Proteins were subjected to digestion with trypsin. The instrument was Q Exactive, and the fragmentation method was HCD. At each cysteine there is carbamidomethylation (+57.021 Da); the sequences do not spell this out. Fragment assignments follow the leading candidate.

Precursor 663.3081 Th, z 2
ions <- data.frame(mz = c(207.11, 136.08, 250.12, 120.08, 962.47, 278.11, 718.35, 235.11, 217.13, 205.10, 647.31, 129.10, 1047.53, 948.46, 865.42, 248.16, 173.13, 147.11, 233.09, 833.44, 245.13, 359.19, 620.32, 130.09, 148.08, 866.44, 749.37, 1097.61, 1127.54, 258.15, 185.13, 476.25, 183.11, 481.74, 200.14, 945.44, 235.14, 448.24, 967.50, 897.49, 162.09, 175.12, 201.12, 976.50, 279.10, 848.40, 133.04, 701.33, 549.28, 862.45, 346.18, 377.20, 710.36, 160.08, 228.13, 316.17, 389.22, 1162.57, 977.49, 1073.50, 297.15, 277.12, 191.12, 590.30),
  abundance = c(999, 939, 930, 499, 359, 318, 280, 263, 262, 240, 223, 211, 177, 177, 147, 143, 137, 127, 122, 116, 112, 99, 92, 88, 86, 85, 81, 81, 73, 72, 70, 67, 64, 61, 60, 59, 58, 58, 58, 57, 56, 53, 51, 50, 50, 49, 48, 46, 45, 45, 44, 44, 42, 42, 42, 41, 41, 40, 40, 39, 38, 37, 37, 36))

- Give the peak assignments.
  y1	147.11
y3	389.22
y4	476.25
y5	590.30
y6	647.31
y7	718.35
y8	865.42
y9	962.47
y9^2	481.74
b2	235.11
y1-H2O	129.10
y1-NH3	130.09
y2-NH3	258.15
y7-NH3	701.33
y9-NH3	945.44
y10-H2O	1073.50
a2	207.11
PFA internal	316.17
Imm-F	120.08

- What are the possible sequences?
  SFEPFAGNSNQK
Confidence: 99%

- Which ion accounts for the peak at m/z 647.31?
  For m/z 647.31, the assignment is y6: the last 6 residues (GNSNQK), charge 1+.

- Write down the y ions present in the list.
  y1, y3, y4, y5, y6, y7, y8 and y9.

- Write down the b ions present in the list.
  b2.